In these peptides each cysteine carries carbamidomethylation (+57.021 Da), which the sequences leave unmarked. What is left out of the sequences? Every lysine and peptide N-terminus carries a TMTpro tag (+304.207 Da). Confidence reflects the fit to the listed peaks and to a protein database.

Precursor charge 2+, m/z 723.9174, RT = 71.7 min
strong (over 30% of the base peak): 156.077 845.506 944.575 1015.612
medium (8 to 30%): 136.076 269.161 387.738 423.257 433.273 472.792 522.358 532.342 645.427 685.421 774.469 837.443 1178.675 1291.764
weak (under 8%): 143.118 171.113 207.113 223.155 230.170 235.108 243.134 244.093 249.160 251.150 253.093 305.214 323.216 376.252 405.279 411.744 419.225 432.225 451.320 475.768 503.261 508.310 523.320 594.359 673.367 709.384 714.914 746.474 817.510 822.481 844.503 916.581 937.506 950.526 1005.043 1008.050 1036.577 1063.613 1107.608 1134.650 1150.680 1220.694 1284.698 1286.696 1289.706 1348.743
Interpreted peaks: {"136.08": "imm. Y", "143.12": "int(AV-28)", "156.08": "y1", "171.11": "int(AV)", "207.11": "int(AY-28)", "235.11": "int(AY)", "243.13": "int(LE)", "251.15": "y2-18", "269.16": "y2", "305.21": "whole tag", "405.28": "a1", "432.23": "y3", "433.27": "b1", "503.26": "y4", "532.34": "b2", "645.43": "b3", "673.37": "y6", "714.91": "parent-18^2", "746.47": "a4", "774.47": "b4", "817.51": "a5", "845.51": "b5", "916.58": "a6", "944.58": "b6", "1015.61": "b7", "1150.68": "a8", "1178.68": "b8", "1291.76": "b9"}
Matches: {"QVLEAVAYLH": "almost certain"}
Modifications: only the fixed ones | Formula: C61[13C]7H108N14[15N]2O18 | Precursor error: -0.0 ppm | Share of listed intensity explained: 72% | Taxon: Mus musculus | Specificity: one end was not made by the enzyme | Order not fixed by the main ion series: none

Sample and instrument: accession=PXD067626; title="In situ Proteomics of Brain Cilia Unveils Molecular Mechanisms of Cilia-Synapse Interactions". Sample: Mus musculus. The sample: extract: streptavidin-enriched biotinylated proteins; fraction: fraction 6. Peptides were generated by digestion with trypsin. Fragmentation was done with HCD.